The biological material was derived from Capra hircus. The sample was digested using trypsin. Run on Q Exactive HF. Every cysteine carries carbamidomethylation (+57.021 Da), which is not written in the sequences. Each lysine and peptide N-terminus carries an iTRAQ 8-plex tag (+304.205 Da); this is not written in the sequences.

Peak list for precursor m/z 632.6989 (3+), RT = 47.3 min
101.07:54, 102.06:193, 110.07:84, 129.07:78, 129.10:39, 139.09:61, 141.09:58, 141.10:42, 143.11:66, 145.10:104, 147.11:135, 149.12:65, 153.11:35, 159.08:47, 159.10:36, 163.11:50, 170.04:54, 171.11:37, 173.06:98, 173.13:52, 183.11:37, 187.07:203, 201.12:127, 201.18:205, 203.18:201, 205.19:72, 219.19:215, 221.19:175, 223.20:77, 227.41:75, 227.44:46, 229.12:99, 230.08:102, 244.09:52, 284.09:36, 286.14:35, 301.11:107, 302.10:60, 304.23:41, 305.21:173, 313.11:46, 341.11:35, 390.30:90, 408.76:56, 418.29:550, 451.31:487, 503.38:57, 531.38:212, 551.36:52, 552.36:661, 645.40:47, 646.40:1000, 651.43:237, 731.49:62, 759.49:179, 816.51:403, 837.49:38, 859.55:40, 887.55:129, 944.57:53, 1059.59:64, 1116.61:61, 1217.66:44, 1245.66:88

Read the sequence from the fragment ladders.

Neutral precursor mass: 1895.075 Da, from m/z 632.6989 at charge 3+.

y series, reading in from the C-terminus, initial value water plus a proton (19.018):
y1 451.31: +432.29 = K(+304.21)
y2 552.36: +101.05 = T
y3 651.43: +99.07 = V
y? 837.49: +186.06 = a gap, perhaps W, or A + D, or E + G
From the last y ion to the intact peptide (MH+): 1058.59 = a stretch that the mass alone does not identify

b series, N-terminal end first, starting from the mass of a proton (1.007):
b1 418.29: +417.28 = L/I with the terminal +304.21
b2 531.38: +113.09 = L/I
b3 646.40: +115.02 = D
b4 759.49: +113.09 = L/I
b5 816.51: +57.02 = G
b6 887.55: +71.04 = A
b7 944.57: +57.02 = G
b8 1059.59: +115.02 = D
b9 1116.61: +57.02 = G
b10 1245.66: +129.05 = E
What remains between the final b ion and the whole peptide (MH+, less water)? 632.41 = a stretch that the mass alone does not identify

Matched peptide: LLDLGAGDGEVTK. Calculated mass: 1895.083 Da. Telling L from I takes more than these masses.

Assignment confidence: 99%
Identified fragments:
| m/z | ion |
|---|---|
| 451.31 | y_1 |
| 552.36 | y_2 |
| 651.43 | y_3 |
| 837.49 | y_5 |
| 418.29 | b_1 |
| 531.38 | b_2 |
| 646.40 | b_3 |
| 759.49 | b_4 |
| 816.51 | b_5 |
| 887.55 | b_6 |
| 944.57 | b_7 |
| 1059.59 | b_8 |
| 1116.61 | b_9 |
| 1245.66 | b_10 |
| 390.30 | a_1 |
| 503.38 | a_2 |
| 731.49 | a_4 |
| 859.55 | a_6 |
| 1217.66 | a_10 |
| 101.07 | int(GA-CO) |
| 129.07 | int(GA) |
| 159.08 | int(GE-CO) |
| 171.11 | int(LG) |
| 173.06 | int(GD) |
| 173.13 | int(VT-CO) |
| 183.11 | int(VT-H2O) |
| 187.07 | int(GE) |
| 201.12 | int(VT) |
| 229.12 | int(LD) |
| 244.09 | int(AGD) |
| 284.09 | int(DGE-H2O) |
| 286.14 | int(DLG) |
| 301.11 | int(GAGD) |
| 302.10 | int(DGE) |
| 102.06 | imm(E) |
| 305.21 | intact tag |